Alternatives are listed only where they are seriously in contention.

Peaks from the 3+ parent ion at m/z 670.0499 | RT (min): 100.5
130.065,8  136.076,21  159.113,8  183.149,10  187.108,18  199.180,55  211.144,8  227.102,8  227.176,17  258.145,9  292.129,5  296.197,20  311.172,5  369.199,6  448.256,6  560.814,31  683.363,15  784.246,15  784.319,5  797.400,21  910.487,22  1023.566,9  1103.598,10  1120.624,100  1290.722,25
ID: LISVAAYGLPLLNSVQHGR (prob. 90%)
Modifications: none
Formula: C91H150N26O25
Calculated monoisotopic mass: 2007.1265 Da
Precursor error: +0.7 ppm
Explained intensity: 89%
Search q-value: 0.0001
Protein: Protein TIC 20 (KK1_018774, A0A151TB04)
Residues: 62-80
Protein's organism: Cajanus cajan
Observed mass: 2007.128 Da
Fragment ions: [(136.076, "immonium Y"), (159.113, "internal SV-CO"), (183.149, "internal LP-CO"), (187.108, "internal SV"), (199.180, "a2+"), (211.144, "internal LP"), (227.176, "b2+"), (258.145, "internal SVA"), (292.129, "internal AYG"), (296.197, "b3-H2O+"), (369.199, "y3+"), (560.814, "y10++"), (683.363, "y6+"), (797.400, "y7+"), (910.487, "y8+"), (1023.566, "y9+"), (1103.598, "y10-NH3+"), (1120.624, "y10+"), (1290.722, "y12+")]

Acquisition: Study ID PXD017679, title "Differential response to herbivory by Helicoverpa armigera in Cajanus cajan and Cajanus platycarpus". The sample was obtained from Cajanus cajan. The sample: material: leaf. Cleavage enzyme: trypsin. Acquired on Q Exactive HF.